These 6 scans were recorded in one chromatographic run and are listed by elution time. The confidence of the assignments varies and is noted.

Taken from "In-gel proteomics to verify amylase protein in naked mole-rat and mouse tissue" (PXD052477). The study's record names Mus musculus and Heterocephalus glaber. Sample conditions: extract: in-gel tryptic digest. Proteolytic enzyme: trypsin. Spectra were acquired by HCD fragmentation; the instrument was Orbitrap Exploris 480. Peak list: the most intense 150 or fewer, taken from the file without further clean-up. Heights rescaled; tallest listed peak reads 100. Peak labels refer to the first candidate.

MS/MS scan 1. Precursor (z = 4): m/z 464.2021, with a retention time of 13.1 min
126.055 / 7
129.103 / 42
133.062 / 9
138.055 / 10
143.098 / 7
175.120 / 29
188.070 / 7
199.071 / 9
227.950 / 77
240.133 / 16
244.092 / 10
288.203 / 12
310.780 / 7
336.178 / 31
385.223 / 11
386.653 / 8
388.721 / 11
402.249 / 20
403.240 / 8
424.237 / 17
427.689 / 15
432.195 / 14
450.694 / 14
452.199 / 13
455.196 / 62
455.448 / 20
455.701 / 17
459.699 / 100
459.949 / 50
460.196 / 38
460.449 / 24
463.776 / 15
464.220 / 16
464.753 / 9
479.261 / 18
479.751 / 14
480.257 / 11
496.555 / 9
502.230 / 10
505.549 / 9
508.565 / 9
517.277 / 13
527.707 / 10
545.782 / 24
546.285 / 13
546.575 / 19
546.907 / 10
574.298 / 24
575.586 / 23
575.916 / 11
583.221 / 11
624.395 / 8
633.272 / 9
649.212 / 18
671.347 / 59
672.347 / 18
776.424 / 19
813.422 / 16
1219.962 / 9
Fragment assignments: 459.699 -> precursor-H2O++++; 671.347 -> y6+; 459.949 -> precursor-NH3++++; 460.196 -> precursor-NH3++++ isotope; 336.178 -> y6++; 175.120 -> y1+; 574.298 -> y5+; 460.449 -> precursor-NH3++++ 2nd isotope; 575.586 -> y15+++; 402.249 -> y3+; 546.575 -> y14+++; 672.347 -> y6+ isotope; 517.277 -> y4+; 288.203 -> y2+; 575.916 -> y15+++ isotope; 583.221 -> b10-H2O++; 385.223 -> y3-NH3+; 546.907 -> y14+++ isotope; 633.272 -> y11++; 199.071 -> b2-H2O+
Match: ESDEKPESDKPGDNIR, carrying a calcium ion in place of two protons (+37.947 Da) at an undetermined site, good, 90%

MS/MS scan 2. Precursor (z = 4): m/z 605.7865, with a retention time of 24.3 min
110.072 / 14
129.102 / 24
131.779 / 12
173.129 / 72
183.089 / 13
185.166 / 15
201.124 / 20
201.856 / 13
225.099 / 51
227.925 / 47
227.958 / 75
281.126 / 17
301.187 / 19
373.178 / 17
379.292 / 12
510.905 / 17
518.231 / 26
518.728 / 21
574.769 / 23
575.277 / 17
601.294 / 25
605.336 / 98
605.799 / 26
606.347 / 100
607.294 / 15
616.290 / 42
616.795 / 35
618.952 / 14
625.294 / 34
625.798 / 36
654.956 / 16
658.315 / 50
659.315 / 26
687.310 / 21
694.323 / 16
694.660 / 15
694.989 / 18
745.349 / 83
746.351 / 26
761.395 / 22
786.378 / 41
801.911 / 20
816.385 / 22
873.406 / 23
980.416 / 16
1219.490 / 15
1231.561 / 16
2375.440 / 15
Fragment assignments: 745.349 -> y8+; 225.099 -> b2+; 658.315 -> y7+; 616.290 -> b12-H2O++; 625.798 -> b12++ isotope; 616.795 -> b12-H2O++ isotope; 625.294 -> b12++; 518.231 -> b10++; 746.351 -> y8+ isotope; 659.315 -> y7+ isotope; 601.294 -> y6+; 129.102 -> y1-H2O+; 574.769 -> b11++; 873.406 -> y10+; 816.385 -> y9+; 518.728 -> b10++ isotope; 301.187 -> y3+; 373.178 -> y8++; 1231.561 -> b12-H2O+; 110.072 -> imm(H)
Match: SHTSEGAHLDITPNSGASGN[+0.9840]NAGPK, tentative, 50%; SHTSEGAHLDITPNSGASGNN[+0.9840]AGPK, tentative, 40%
Too few site-determining ions to place the modification firmly.

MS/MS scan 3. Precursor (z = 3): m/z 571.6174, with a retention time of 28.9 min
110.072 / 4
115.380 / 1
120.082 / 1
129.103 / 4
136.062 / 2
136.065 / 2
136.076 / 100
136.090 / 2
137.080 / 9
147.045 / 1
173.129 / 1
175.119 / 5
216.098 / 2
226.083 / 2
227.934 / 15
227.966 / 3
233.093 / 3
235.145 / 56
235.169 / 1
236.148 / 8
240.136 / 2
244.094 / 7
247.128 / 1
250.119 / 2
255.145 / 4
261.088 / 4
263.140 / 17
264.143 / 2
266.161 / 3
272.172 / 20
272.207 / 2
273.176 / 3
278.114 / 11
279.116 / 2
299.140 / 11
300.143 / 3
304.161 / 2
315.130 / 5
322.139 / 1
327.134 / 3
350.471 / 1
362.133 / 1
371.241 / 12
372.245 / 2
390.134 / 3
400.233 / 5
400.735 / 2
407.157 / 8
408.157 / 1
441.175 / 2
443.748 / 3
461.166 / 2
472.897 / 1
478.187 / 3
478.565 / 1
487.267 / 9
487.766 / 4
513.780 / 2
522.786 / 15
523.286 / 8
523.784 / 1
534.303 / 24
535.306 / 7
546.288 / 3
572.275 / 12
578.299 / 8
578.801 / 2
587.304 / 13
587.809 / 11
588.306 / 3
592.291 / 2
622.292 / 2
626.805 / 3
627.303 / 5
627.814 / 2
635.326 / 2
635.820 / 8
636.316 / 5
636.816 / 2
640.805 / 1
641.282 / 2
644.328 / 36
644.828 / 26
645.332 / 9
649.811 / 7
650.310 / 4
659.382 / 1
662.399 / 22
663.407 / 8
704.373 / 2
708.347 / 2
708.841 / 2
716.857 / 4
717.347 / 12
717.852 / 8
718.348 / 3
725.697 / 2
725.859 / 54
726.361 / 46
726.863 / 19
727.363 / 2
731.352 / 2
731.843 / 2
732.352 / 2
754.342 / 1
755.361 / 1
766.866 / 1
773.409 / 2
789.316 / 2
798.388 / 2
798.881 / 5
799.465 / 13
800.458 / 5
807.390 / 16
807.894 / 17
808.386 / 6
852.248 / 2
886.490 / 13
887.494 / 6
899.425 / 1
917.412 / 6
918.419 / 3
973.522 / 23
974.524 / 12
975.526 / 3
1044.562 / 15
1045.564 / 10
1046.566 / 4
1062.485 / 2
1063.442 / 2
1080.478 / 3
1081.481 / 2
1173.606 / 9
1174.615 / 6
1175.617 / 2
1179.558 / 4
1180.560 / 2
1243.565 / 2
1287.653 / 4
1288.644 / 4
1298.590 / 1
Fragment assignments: 136.076 -> imm(Y); 235.145 -> a2+; 725.859 -> y12++; 726.361 -> y12++ isotope; 644.328 -> y11++; 644.828 -> y11++ isotope; 534.303 -> y4+; 973.522 -> y8+; 662.399 -> y5+; 272.172 -> y2+; 726.863 -> y12++ 2nd isotope; 263.140 -> b2+; 807.894 -> y13++ isotope; 807.390 -> y13++; 522.786 -> y9++; 1044.562 -> y9+; 886.490 -> y7+; 587.304 -> y10++; 799.465 -> y6+; 974.524 -> y8+ isotope; 717.347 -> y12-NH3++; 371.241 -> y3+; 587.809 -> y10++ isotope; 299.140 -> int. YY-CO; 278.114 -> int. YN; 1045.564 -> y9+ isotope; 487.267 -> y8++; 645.332 -> y11++ 2nd isotope; 1173.606 -> y10+; 137.080 -> imm(Y) isotope; 236.148 -> a2+ isotope; 523.286 -> y9++ isotope; 717.852 -> y12-NH3++ isotope; 635.820 -> y11-NH3++; 663.407 -> y5+ isotope; 407.157 -> int. YNE; 578.299 -> y10-H2O++; 535.306 -> y4+ isotope; 244.094 -> int. NE; 887.494 -> y7+ isotope; 1174.615 -> y10+ isotope; 175.119 -> y1+; 636.316 -> y11-NH3++ isotope; 400.233 -> y6++; 315.130 -> int. NEA; 798.881 -> y13-NH3++; 255.145 -> y2-NH3+; 716.857 -> y12-H2O++; 1287.653 -> y11+; 110.072 -> imm(H); 487.766 -> y8++ isotope; 1046.566 -> y9+ 2nd isotope; 1179.558 -> b10+; 327.134 -> int. YY; 975.526 -> y8+ 2nd isotope; 718.348 -> y12-NH3++ 2nd isotope; 300.143 -> int. YY-CO isotope; 266.161 -> int. HK; 443.748 -> y7++; 588.306 -> y10++ 2nd isotope; 273.176 -> y2+ isotope; 578.801 -> y10-H2O++ isotope; 727.363 -> y12++ 3rd isotope; 513.780 -> y9-H2O++; 1180.560 -> b10+ isotope; 216.098 -> int. NE-CO; 636.816 -> y11-NH3++ 2nd isotope; 441.175 -> int. YYN; 279.116 -> int. YN isotope; 400.735 -> y6++ isotope; 226.083 -> int. NE-H2O; 798.388 -> y13-H2O++; 264.143 -> b2+ isotope; 250.119 -> int. YN-CO; 635.326 -> y11-H2O++; 1175.617 -> y10+ 2nd isotope; 372.245 -> y3+ isotope; 408.157 -> int. YNE isotope; 523.784 -> y9++ 2nd isotope
Match: VYYNEASSHKYVPR, firm, 99%

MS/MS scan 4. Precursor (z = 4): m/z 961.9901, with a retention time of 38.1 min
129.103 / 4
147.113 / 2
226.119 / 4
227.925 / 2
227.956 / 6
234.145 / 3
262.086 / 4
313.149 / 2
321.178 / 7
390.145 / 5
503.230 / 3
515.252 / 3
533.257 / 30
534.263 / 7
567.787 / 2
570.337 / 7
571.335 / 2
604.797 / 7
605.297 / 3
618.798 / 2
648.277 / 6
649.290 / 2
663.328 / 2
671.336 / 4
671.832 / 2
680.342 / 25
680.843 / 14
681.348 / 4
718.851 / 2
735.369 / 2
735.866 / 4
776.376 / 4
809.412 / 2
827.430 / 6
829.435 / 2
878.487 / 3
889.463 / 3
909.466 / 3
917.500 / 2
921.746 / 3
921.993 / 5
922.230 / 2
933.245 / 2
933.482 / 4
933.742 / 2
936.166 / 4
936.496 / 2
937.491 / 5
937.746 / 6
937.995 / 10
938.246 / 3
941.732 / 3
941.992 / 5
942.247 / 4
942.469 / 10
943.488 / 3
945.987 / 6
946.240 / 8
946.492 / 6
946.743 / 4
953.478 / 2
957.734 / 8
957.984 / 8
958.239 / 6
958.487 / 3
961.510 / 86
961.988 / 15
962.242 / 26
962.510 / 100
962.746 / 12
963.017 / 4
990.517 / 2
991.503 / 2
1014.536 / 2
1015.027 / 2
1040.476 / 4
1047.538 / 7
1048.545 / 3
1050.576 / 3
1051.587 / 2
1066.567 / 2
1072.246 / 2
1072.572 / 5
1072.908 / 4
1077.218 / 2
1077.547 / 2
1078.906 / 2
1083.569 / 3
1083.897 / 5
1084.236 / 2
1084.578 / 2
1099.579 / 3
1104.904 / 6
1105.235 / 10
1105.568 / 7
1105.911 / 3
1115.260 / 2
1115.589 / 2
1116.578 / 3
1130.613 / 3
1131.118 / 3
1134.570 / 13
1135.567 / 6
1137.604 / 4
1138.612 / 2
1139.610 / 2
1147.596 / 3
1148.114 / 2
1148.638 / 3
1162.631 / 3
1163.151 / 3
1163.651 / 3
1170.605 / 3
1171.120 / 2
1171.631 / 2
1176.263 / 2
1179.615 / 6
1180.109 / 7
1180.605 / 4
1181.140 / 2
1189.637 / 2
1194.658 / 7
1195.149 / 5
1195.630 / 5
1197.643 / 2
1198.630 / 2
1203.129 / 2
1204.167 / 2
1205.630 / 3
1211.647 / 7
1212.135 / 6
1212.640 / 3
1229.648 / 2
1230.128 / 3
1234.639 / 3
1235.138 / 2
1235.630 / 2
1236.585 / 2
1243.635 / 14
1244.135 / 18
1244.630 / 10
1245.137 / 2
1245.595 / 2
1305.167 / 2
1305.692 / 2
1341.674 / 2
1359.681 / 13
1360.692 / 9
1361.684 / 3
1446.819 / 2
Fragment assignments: 533.257 -> y5+; 962.242 -> precursor++++ isotope; 680.342 -> y13++; 1244.135 -> b21++ isotope; 961.988 -> precursor++++; 1243.635 -> b21++; 680.843 -> y13++ isotope; 1359.681 -> y13+; 1134.570 -> y11+; 1244.630 -> b21++ 2nd isotope; 937.995 -> precursor-H3PO4++++ 2nd isotope; 942.469 -> b8-H3PO4+; 1105.235 -> b29+++ isotope; 1360.692 -> y13+ isotope; 957.734 -> precursor-NH3++++; 957.984 -> b16++; 946.240 -> precursor-CH4SO++++ isotope; 1194.658 -> b21-H3PO4++; 1180.109 -> b20++ isotope; 1047.538 -> y10+; 534.263 -> y5+ isotope; 321.178 -> y3+; 1105.568 -> b29+++ 2nd isotope; 1104.904 -> b29+++; 1135.567 -> y11+ isotope; 1179.615 -> b20++; 937.746 -> precursor-H3PO4++++ isotope; 648.277 -> y6+; 945.987 -> precursor-CH4SO++++; 946.492 -> precursor-CH4SO++++ 2nd isotope; 1195.149 -> b21-H3PO4++ isotope; 937.491 -> precursor-H3PO4++++; 390.145 -> b3+; 946.743 -> precursor-CH4SO++++ 3rd isotope; 1180.605 -> b20++ 2nd isotope; 735.866 -> y14-NH3++; 933.482 -> b24+++; 1040.476 -> b8+; 226.119 -> int. PQ; 776.376 -> y7+; 681.348 -> y13++ 2nd isotope; 129.103 -> y1-H2O+; 671.336 -> y13-H2O++; 262.086 -> b2+; 1147.596 -> y21-H2O++; 1105.911 -> b29+++ 3rd isotope; 889.463 -> y8+; 1116.578 -> y11-H2O+; 909.466 -> b15++; 1130.613 -> b20-H3PO4++; 1048.545 -> y10+ isotope; 234.145 -> y2+; 938.246 -> precursor-H3PO4++++ 3rd isotope; 1131.118 -> b20-H3PO4++ isotope; 515.252 -> y5-H2O+; 503.230 -> b4+; 958.487 -> b16++ isotope; 1234.639 -> b21-H2O++; 1361.684 -> y13+ 2nd isotope; 1170.605 -> b20-H2O++; 1083.569 -> y20-H2O++; 1245.137 -> b21++ 3rd isotope; 1245.595 -> y12-NH3+; 1235.138 -> b21-H2O++ isotope; 567.787 -> y11++; 1341.674 -> y13-H2O+; 671.832 -> y13-H2O++ isotope; 618.798 -> b10++; 735.369 -> y14-H2O++; 313.149 -> int. SPQ; 1236.585 -> b10+; 1077.547 -> y29+++ isotope; 1066.567 -> b28+++; 718.851 -> b12++; 147.113 -> y1+; 1014.536 -> b17++; 1235.630 -> b21-H2O++ 2nd isotope; 990.517 -> y9+; 1077.218 -> y29+++; 1305.167 -> y24++; 829.435 -> b21+++
Match: M[+15.9949]NQLLSRT[+79.9663]PVLSPQRPLTTQQPQSGTLKDPDSSK, tentative, 55%; M[+15.9949]NQLLS[+79.9663]RTPVLSPQRPLTTQQPQSGTLKDPDSSK, tentative, 40%
Too few site-determining ions to place the modification firmly.

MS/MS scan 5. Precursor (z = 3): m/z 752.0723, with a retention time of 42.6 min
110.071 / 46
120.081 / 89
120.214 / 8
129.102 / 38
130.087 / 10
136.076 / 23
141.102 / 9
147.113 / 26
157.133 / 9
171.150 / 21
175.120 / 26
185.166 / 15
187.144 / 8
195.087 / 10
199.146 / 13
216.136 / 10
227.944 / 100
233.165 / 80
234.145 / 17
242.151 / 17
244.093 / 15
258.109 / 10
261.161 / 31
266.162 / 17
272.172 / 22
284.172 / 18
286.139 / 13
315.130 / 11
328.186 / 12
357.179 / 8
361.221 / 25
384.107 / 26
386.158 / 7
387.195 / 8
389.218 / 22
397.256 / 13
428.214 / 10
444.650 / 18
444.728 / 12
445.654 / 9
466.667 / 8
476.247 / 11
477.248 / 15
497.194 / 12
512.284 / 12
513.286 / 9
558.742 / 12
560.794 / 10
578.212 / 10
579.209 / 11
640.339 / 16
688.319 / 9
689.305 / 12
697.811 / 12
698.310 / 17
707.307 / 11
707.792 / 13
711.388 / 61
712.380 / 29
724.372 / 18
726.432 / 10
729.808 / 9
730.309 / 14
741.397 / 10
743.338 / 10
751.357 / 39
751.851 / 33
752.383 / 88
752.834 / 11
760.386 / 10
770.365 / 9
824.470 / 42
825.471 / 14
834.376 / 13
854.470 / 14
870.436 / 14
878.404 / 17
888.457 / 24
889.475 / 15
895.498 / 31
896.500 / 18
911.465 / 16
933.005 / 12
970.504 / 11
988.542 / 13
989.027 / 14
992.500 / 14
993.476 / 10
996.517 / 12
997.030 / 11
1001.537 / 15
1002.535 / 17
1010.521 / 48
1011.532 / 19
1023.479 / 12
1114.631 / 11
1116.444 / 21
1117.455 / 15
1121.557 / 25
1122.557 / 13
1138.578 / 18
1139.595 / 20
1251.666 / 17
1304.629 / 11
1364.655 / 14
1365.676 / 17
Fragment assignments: 120.081 -> imm(F); 233.165 -> a2+; 711.388 -> y6+; 1010.521 -> y9+; 110.071 -> imm(H); 824.470 -> y7+; 129.102 -> y1-H2O+; 895.498 -> y8+; 261.161 -> b2+; 147.113 -> y1+; 1121.557 -> y10-NH3+; 361.221 -> a3+; 888.457 -> b7+; 389.218 -> b3+; 1011.532 -> y9+ isotope; 284.172 -> y2+; 1138.578 -> y10+; 896.500 -> y8+ isotope; 266.162 -> y2-H2O+; 1251.666 -> y11+; 1002.535 -> b8+ isotope; 242.151 -> int. LQ; 640.339 -> y5+; 1001.537 -> b8+; 244.093 -> int. EN; 870.436 -> b7-H2O+; 992.500 -> y9-H2O+; 825.471 -> y7+ isotope; 1122.557 -> y10-NH3+ isotope; 397.256 -> y3+; 444.728 -> b7++; 512.284 -> y4+; 996.517 -> y17++; 1114.631 -> b9+; 315.130 -> int. QDA; 760.386 -> b6+; 428.214 -> int. LQDA; 560.794 -> y10-H2O++; 130.087 -> y1-NH3+; 258.109 -> int. QE; 513.286 -> y4+ isotope; 357.179 -> int. LQD
Match: FLQENKQLLQDALAQDLHK with an M+2 precursor, good, 90%

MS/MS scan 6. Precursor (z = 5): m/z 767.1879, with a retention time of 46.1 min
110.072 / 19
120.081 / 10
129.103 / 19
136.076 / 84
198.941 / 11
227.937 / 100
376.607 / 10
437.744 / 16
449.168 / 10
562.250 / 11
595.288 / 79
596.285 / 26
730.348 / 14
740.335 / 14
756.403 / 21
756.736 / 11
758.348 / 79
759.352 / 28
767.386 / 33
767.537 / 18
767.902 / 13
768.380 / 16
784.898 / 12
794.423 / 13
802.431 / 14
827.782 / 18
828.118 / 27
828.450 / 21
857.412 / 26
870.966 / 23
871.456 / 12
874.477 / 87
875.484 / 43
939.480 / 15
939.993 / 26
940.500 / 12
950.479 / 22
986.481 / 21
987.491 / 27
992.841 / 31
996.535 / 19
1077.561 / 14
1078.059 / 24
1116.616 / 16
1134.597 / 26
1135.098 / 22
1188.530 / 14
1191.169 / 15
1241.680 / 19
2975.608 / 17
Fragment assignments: 874.477 -> y7+; 136.076 -> imm(Y); 595.288 -> b5+; 758.348 -> b6+; 875.484 -> y7+ isotope; 759.352 -> b6+ isotope; 828.118 -> y21+++ isotope; 857.412 -> b7+; 1078.059 -> y18++ isotope; 870.966 -> y15++; 828.450 -> y21+++ 2nd isotope; 756.403 -> y19+++; 110.072 -> imm(H); 827.782 -> y21+++; 437.744 -> y7++; 1116.616 -> y9+; 939.480 -> y16++; 740.335 -> b6-H2O+; 802.431 -> y14++; 1188.530 -> b10+; 1077.561 -> y18++; 756.736 -> y19+++ isotope
Match: HTLDQYVESDYTLLYLHHGLTSENKPSLSW[+15.9949]LR, speculative, 35%; anything else, fair, 65%